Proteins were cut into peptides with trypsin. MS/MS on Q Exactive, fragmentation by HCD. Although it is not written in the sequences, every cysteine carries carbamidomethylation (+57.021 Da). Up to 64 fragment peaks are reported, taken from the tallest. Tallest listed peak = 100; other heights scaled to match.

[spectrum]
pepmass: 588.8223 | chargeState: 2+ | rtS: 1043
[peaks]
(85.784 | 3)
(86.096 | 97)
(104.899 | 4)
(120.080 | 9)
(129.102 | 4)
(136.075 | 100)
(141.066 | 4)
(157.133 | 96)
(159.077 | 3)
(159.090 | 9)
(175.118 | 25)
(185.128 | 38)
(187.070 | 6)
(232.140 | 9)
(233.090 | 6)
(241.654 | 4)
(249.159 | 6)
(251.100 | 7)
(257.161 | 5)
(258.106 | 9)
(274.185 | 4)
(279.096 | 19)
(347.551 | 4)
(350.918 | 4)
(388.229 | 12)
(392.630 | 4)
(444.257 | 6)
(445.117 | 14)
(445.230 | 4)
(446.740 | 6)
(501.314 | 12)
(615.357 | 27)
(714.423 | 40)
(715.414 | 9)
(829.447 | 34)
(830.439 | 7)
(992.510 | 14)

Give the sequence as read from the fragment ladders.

At charge 2+, a precursor m/z of 588.8223 gives a neutral mass of 1175.630 Da.

y ladder from the C-terminus, baseline water + proton = 19.018:
y1 175.118: +156.100 = R
y2 274.185: +99.067 = V
y3 388.229: +114.044 = N
y4 501.314: +113.085 = L/I
y5 615.357: +114.043 = N
y6 714.423: +99.066 = V
y7 829.447: +115.024 = D
y8 992.510: +163.063 = Y
Gap from the last y ion to MH+: 184.13 = a gap that could be A + L/I

Reading, N- to C-terminus: <184.13>YDVNLNVR (unresolved stretches are given as masses). I and L are not distinguished.

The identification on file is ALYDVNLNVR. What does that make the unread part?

AL weighs 184.121, for the gap of 184.13.
Its calculated mass is 1175.630 Da, and the precursor gives 1175.630.

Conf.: very strong, 99%
Assignments:
mz,ion
86.096,imm(L/I)
136.075,imm(Y)
157.133,a2
175.118,y1
185.128,b2
251.100,int(YD-CO)
257.161,y2-NH3
274.185,y2
279.096,int(YD)
388.229,y3
501.314,y4
615.357,y5
714.423,y6
829.447,y7
992.510,y8